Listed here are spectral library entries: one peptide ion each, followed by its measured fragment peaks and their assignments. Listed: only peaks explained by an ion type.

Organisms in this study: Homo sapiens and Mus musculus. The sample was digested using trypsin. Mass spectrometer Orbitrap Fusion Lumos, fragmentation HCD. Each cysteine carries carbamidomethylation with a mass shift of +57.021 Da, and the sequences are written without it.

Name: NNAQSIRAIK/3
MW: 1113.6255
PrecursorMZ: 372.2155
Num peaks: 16
147.113 553 y1
212.067 145 b2-17
229.093 101 b2
283.104 124 b3-17
300.713 97 y5^2
344.230 592 y6^2
399.253 210 y7-18^2
399.746 999 y7-17^2
408.259 221 y7^2
443.777 181 y8^2
487.334 117 y4
492.286 94 y9-17^2
600.419 120 y5
687.451 683 y6
798.482 102 y7-17
815.509 145 y7
ID confidence: 99%

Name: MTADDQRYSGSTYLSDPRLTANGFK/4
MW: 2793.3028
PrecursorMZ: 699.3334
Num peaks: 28
145.097 28 TA-28 internal
147.113 34 y1
173.092 24 TA internal
205.101 116 a2
215.085 34 b2-18
233.096 78 b2
286.123 28 b3-18
294.182 13 y2
351.203 11 y3
493.283 19 y9-18^2
493.777 37 y9-17^2
502.289 999 y9^2
603.319 11 y11^2
648.271 15 b12-18^2
659.860 25 y12^2
741.391 29 y13^2
754.383 76 y20^3
792.725 36 y21^3
831.068 82 y22^3
835.430 12 y15^2
854.747 303 y23^3
863.942 22 y16^2
888.429 271 y24^3
907.458 14 y17^2
986.543 11 y9-17
1003.569 36 y9
1313.543 19 b12
1476.605 12 b13
ID confidence: 99%

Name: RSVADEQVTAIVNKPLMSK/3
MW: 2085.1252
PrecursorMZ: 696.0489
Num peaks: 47
147.113 75 y1
211.144 36 PL internal
234.145 168 y2
243.146 65 NK internal
286.177 38 TAI internal
329.662 126 b6^2
343.210 49 b3
365.186 84 y3
393.691 172 b7^2
409.234 55 y7^2
414.247 106 b4
443.226 138 b8^2
458.769 116 y8^2
484.744 516 b9-18^2
493.750 324 b9^2
515.311 126 y9^2
520.263 369 b10-18^2
529.273 379 b5
550.829 91 y10^2
557.313 46 y5-18
575.323 539 y5
585.810 40 b11^2
601.353 183 y11^2
658.317 331 b6
690.047 71 precursor-18^3
690.379 151 precursor-17^3
703.418 163 y6
758.380 47 a7
786.375 999 b7
800.437 41 y7-17
817.461 505 y7
857.449 156 a8
885.443 405 b8
899.506 59 y8-17
916.529 735 y8
968.480 92 b9-18
986.491 137 b9
1029.614 403 y9
1057.528 536 b10
1100.651 359 y10
1142.617 55 a11
1170.612 244 b11
1184.678 38 y11-17
1201.698 436 y11
1269.681 99 b12
1300.766 53 y12
1383.723 66 b13
ID confidence: 99%

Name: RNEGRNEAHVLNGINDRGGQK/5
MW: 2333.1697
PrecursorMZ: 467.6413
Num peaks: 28
147.113 65 y1
285.156 35 LNG internal
355.504 226 b9^3
388.527 89 b10^3
400.194 57 b3
426.221 43 b11^3
428.705 136 b7^2
464.226 292 b8^2
472.749 136 y9^2
483.243 124 b13^3
493.600 30 y14^3
521.258 71 y10-17^2
524.240 37 b9-17^2
529.771 331 y10^2
532.753 999 b9^2
577.800 55 y11-17^2
582.287 206 b10^2
586.312 266 y11^2
635.846 52 y12^2
638.829 33 b11^2
660.344 27 y6
687.342 27 b19^3
695.849 29 b12^2
724.362 86 b13^2
757.359 40 y7-17
774.385 92 y7
944.489 42 y9
1058.532 30 y10
ID confidence: 99%